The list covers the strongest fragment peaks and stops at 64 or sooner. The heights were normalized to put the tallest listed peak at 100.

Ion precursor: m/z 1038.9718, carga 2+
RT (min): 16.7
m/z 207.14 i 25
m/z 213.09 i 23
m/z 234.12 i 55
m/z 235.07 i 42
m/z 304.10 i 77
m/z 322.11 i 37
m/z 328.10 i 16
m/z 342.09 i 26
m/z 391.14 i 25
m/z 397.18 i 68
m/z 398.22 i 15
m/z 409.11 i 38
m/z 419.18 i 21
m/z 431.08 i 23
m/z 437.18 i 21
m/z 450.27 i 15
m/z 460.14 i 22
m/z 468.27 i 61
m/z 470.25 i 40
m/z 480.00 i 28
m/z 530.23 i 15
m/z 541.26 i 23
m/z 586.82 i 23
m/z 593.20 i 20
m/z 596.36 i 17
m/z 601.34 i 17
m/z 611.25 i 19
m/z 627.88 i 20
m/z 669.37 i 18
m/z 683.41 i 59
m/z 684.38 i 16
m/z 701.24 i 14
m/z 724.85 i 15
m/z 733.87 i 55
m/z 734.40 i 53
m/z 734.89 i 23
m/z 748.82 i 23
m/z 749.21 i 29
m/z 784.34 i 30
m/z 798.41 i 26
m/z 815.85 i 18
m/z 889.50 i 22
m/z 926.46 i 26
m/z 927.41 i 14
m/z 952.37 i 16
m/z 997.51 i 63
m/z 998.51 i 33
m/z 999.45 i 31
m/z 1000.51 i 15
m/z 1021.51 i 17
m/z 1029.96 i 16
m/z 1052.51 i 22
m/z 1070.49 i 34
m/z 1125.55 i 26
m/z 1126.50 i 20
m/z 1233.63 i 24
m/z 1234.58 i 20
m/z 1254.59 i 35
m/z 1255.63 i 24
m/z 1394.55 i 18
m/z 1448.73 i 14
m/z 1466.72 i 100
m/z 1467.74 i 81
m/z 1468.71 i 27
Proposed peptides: {"SSFSSDPDEKAQDSKAYSK": "99%"}
Mods: none; Molecular formula: C87H133N23O36; Precursor error: +0.3 ppm; From protein: Proliferation marker protein Ki-67 (MKI67, P46013); Species: Homo sapiens
Assigned peaks: y13 at 1466.72, y13 13C at 1467.74, b3-H2O at 304.10, y3 at 397.18, y9 at 997.51, y4 at 468.27, y6 at 683.41, y2 at 234.12, y13++ at 733.87, b4 at 409.11, b3 at 322.11, y11 at 1254.59, y9 13C at 998.51, y10 at 1125.55, y8 at 926.46, y7 at 798.41, b4-H2O at 391.14, y11 13C at 1255.63, b6-H2O at 593.20, y11++ at 627.88, y10 13C at 1126.50, b6 at 611.25, b13 at 1394.55, y5 at 596.36, y6 13C at 684.38, prec-H2O++ at 1029.96, b9 at 952.37, y13-H2O++ at 724.85, y4-H2O at 450.27, y3 13C at 398.22, y8 13C at 927.41

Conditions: The sample comes from Homo sapiens. The sample: strain: HEK293A; material: cells; genotype: co-transfected NTD-RRP1B and CTD-PP1g split TurboID; treatment: biotin labeling; time: 4 h biotin labeling; extract: streptavidin affinity purification, on-bead digestion. The protease here was trypsin. Precursors were fragmented using HCD; instrument: LTQ Orbitrap. MS2 resolution: low (0.5 m/z tolerance).